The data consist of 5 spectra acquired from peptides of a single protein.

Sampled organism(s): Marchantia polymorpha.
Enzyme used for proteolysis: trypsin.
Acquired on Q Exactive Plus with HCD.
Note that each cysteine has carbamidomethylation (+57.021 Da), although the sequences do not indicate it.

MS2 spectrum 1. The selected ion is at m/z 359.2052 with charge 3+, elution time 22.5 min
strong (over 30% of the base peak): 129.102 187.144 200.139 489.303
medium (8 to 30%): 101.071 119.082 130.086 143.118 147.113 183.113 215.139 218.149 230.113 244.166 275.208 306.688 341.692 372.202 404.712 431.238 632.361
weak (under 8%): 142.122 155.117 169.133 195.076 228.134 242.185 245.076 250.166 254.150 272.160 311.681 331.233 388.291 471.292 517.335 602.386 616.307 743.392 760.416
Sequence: TLTQDELKK (confident, 99%)
Peak identities:
y1	147.113
y2	275.208
y3	388.291
y4	517.335
y5	632.361
y6	760.416
y7++	431.238
b2	215.139
y1-H2O	129.102
y1-NH3	130.086
y4-H2O++	250.166
y6-NH3	743.392
y6-NH3++	372.202
a2	187.144
internal TQ	230.113
internal LK	242.185
internal DE	245.076
imm(Q)	101.071

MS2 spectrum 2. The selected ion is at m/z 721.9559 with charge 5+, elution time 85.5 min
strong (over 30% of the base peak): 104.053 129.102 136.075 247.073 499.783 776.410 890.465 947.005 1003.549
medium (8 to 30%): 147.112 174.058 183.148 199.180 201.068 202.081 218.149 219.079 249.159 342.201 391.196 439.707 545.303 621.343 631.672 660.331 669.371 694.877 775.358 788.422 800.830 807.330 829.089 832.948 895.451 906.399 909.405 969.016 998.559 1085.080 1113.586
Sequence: MDGDKPYVTDNSNYIIDLYFKDPIKDANAAAK (confident, 99%)
Peak identities:
y1	147.112
y2	218.149
y6	545.303
y7	660.331
y8	788.422
y10	998.559
y10++	499.783
y11	1113.586
y12++	621.343
y13++	694.877
y14++	776.410
y15++	832.948
y16++	890.465
y17++	947.005
y17+++	631.672
y18++	1003.549
y18+++	669.371
y19++	1085.080
b2	247.073
b7	807.330
b8	906.399
b14++	800.830
y1-H2O	129.102
a2	219.079
internal NS	202.081
internal IID	342.201
internal NYI	391.196
imm(M)	104.053
imm(Y)	136.075

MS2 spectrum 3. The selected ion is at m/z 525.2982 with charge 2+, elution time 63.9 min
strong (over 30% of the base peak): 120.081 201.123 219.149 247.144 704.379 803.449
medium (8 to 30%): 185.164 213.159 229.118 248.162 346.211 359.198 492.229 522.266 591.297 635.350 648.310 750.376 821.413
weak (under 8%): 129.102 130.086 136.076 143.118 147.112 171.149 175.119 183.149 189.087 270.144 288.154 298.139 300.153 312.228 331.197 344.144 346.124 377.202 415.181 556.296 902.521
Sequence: FVVIVDETK (confident, 99%)
Peak identities:
y1	147.112
y2	248.162
y3	377.202
y4	492.229
y5	591.297
y6	704.379
y7	803.449
y8	902.521
b2	247.144
b3	346.211
y1-H2O	129.102
y1-NH3	130.086
a2	219.149
internal VI-CO	185.164
internal VI	213.159
internal VVI	312.228
internal VDE	344.144
internal DET	346.124
imm(F)	120.081

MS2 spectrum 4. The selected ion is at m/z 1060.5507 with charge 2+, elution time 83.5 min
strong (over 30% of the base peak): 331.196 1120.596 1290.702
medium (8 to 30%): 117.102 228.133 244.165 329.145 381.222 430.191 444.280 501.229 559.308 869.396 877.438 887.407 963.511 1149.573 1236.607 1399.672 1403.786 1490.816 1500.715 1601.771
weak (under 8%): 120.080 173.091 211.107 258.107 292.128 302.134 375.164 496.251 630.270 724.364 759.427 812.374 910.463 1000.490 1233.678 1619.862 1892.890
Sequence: TAEQAESLGIPLSVLDDHPK (confident, 99%)
Peak identities:
y2	244.165
y3	381.222
y4	496.251
y6	724.364
y8	910.463
y10	1120.596
y11	1233.678
y12	1290.702
y13	1403.786
y14	1490.816
y15	1619.862
b2	173.091
b3	302.134
b4	430.191
b5	501.229
b6	630.270
b9	887.407
b10	1000.490
b8-H2O	812.374
b9-H2O	869.396
internal EQ	258.107
internal AEQ	329.145
Further peaks fit a co-eluting peptide: VQSGFTTYSGEGFTVDLPSK (2+), giving b2 228.133, y3 331.196, y4 444.280, y5 559.308, y7 759.427, y9 963.511, y11 1149.573, y12 1236.607, y13 1399.672, y14 1500.715, y15 1601.771, y18 1892.890

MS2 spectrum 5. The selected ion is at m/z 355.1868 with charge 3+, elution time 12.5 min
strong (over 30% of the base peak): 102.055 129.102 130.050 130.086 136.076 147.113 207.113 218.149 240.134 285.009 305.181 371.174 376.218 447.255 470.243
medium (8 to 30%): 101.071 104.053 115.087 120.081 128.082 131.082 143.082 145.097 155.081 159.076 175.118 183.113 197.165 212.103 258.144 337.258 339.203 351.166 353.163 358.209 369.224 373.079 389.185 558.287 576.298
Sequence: EKMVEAASAK (confident, 99%)
Peak identities:
y1	147.113
y2	218.149
y3	305.181
y4	376.218
y5	447.255
y6	576.298
b2	258.144
b3	389.185
y1-H2O	129.102
y1-NH3	130.086
y4-H2O	358.209
y6-H2O	558.287
b2-H2O	240.134
b3-H2O	371.174
b4-H2O	470.243
a1	102.055
internal AA-CO	115.087
internal AS-CO	131.082
internal AA	143.082
internal AS	159.076
imm(M)	104.053

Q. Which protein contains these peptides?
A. ribose-5-phosphate isomerase (AXG93_855s1030, A0A176VWL8).

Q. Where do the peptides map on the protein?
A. TLTQDELKK (71-79), TAEQAESLGIPLSVLDDHPK (131-150), EKMVEAASAK (178-187), FVVIVDETK (188-196), MDGDKPYVTDNSNYIIDLYFKDPIKDANAAAK (239-270).

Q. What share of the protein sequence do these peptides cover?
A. 26% (80 of 307 residues).